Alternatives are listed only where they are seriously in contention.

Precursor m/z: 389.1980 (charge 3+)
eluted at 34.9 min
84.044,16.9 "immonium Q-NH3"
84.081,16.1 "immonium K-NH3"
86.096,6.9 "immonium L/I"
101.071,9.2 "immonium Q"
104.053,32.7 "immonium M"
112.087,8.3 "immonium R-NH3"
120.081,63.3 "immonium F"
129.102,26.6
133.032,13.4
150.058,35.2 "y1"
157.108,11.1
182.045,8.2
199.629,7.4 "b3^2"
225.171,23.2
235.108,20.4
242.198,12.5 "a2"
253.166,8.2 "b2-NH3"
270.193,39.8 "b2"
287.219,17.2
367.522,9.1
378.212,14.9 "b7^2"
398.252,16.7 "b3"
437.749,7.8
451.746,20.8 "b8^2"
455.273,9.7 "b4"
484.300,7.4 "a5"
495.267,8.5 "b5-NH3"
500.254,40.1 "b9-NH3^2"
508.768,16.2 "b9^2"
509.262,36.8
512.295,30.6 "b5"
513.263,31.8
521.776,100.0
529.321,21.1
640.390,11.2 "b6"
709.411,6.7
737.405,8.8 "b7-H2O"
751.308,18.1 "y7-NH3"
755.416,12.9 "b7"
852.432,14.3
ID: RLQGGKDFNM
Est. probability: 99%
Chemical formula: C49H80N16O15S | Calculated monoisotopic mass: 1164.5710 Da | Intensity explained: 58% | Cleavages seen: 8 of 9 | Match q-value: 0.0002 | Precursor neutral mass: 1164.572 Da

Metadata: The sample comes from Homo sapiens. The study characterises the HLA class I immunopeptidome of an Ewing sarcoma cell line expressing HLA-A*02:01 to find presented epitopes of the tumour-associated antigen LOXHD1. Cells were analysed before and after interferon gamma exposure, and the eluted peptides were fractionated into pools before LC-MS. No protease digestion was performed before the peptides were measured. Which instrument and fragmentation? Orbitrap Fusion and HCD.